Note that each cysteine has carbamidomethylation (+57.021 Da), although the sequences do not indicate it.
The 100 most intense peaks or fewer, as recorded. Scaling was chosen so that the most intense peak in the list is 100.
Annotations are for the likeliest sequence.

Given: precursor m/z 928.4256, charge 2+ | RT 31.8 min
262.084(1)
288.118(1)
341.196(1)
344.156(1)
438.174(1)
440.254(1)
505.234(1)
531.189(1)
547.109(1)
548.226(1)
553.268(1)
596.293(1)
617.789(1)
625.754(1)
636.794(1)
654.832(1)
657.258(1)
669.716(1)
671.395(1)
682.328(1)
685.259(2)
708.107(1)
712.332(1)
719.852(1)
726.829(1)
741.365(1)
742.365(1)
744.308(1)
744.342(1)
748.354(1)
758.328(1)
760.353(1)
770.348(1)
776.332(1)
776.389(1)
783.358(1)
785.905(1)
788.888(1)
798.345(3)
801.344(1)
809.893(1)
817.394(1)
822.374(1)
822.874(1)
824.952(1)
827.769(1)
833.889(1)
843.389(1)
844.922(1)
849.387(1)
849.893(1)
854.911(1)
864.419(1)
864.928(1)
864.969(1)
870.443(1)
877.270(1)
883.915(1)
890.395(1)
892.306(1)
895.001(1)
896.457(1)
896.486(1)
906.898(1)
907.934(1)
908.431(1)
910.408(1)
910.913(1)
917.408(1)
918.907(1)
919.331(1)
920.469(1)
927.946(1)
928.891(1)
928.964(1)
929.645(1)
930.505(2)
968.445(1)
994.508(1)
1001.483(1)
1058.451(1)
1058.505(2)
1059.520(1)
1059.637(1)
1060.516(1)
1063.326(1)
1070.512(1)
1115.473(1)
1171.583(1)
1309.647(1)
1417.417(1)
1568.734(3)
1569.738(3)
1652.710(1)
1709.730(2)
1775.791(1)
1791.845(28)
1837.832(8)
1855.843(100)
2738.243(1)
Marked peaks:
- 341.196: y3 +HGK
- 440.254: y4 +V
- 741.365: y7 +GPM[+15.9949]
- 1001.483: y9 +IM[+15.9949]
- 1058.505: y10 +G
- 1171.583: y11 +L
- 654.832: y12++ +H
- 1568.734: y14 +ME
- 849.387: y15++ +E
- 288.118: b3 +SAE
- 685.259: b6 +MEH
- 798.345: b7 +L
- 968.445: b9 +GI
- 1115.473: b10 +M[+15.9949]
- 758.328: b14++
- 1652.710: b15 +H
- 1709.730: b16 +G
- 994.508: y10-CH4SO
- 817.394: y15-CH4SO++
- 657.258: a6
- 770.348: a7
- 1855.843: precursor
- 849.893: y15++ isotope
- 1569.738: y14 isotope
Leading candidate: SAEMEHLGIM[+15.9949]GPM[+15.9949]VHGK
ID confidence: 0.90
Mods: oxidation on M10 and oxidation on M13
Elemental formula: C77H126N22O25S3
Precursor mass error: -3.2 ppm
Intensity explained: 64%
Cleavages seen: 12 of 16
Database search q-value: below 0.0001
Source protein: ferroxidase (cp, A0A6P6J1W4)
Protein positions: 812-828
Precursor neutral mass: 1854.837 Da
Order taken from the database: S1-A2, M4-E5, G11-M13

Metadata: Proteins were digested with trypsin. The instrument used was timsTOF Pro.